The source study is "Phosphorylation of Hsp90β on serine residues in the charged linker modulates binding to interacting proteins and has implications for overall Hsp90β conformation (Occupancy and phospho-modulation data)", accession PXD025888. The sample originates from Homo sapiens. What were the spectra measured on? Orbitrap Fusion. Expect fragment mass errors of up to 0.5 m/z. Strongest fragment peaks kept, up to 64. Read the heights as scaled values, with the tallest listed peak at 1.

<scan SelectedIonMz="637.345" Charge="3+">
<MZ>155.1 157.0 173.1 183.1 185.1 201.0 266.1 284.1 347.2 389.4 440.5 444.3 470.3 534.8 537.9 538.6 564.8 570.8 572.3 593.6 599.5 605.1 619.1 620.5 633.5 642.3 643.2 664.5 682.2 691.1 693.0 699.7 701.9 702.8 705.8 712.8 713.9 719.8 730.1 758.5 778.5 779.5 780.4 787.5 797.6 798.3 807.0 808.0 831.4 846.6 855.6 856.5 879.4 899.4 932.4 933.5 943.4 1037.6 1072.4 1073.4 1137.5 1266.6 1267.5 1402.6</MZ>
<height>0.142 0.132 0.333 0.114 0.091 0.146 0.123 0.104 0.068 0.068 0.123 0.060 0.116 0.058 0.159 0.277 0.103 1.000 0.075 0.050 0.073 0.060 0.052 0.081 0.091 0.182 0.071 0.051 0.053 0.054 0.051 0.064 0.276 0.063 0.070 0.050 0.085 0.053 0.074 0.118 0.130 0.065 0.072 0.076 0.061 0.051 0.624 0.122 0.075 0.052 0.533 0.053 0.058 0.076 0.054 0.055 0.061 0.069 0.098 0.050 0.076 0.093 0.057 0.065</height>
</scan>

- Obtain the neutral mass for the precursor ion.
  By the relation M = (m/z − 1.00728) × 3, M is 1909.013 Da.

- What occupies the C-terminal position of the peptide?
  Lysine, symbol K.

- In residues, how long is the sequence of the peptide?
  Residues: 17.

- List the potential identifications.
  ISPPIK[Label:13C(6)15N(2)]EEETK[Label:13C(6)15N(2)]GDSVEK[Label:13C(6)15N(2)]
Confidence in the match: very strong, 99%
Next best: none in contention

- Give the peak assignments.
  y(15) 3+ = 570.8 | y(14) 2+ = 807.0 | y(15) 2+ = 855.6 | a(2) = 173.1 | y(14) 3+ = 538.6 | y(12) 2+ = 701.9 | y(6) = 642.3 | b(2) = 201.0 | y(1) = 155.1 | y(7) = 778.5 | y(8) 2+ = 440.5 | y(2)-H2O = 266.1 | y(13) 2+ = 758.5 | y(4) = 470.3 | b(2)-H2O = 183.1 | y(2) = 284.1 | y(11) = 1266.6 | y(10) = 1137.5 | y(6) iso1 = 643.2 | y(7) iso1 = 779.5 | y(12) = 1402.6 | y(8) = 879.4 | y(11) iso1 = 1267.5 | y(15)-H2O 2+ = 846.6 | y(12)-H2O 2+ = 693.0

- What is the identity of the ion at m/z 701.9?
  The annotation at m/z 701.9 is y(12) 2+, which stands for the last 12 residues (KEEETKGDSVEK), charge 2+.